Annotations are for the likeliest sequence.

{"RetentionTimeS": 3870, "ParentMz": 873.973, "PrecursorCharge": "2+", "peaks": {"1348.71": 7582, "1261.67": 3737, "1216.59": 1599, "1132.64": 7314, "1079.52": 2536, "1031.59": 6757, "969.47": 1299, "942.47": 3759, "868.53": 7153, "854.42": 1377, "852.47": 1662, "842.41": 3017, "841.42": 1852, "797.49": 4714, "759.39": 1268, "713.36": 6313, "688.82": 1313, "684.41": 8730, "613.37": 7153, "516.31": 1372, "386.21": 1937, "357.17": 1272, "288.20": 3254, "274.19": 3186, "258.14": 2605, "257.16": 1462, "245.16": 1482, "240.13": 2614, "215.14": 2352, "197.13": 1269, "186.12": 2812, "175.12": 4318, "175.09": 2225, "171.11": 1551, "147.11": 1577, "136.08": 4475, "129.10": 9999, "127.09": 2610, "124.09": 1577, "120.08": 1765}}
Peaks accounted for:
136.08,immonium Y
171.11,b2
175.12,y1
257.16,y2-NH3
274.19,y2
386.21,y3-NH3
516.31,y4
613.37,y5
684.41,y6
797.49,y7
868.53,y8
1031.59,y9
1132.64,y10
1261.67,y11
1348.71,y12
Assignment: LGGK[+43.0058]SETYAIAPIEVR
Confidence in the match: high
Formula: C77H127N21O25 | Matched intensity: 53%

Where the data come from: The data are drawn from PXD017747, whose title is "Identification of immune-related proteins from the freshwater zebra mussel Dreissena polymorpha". Origin (species): Dreissena polymorpha. The proteins underwent trypsin digestion. MS instrument: Q Exactive HF.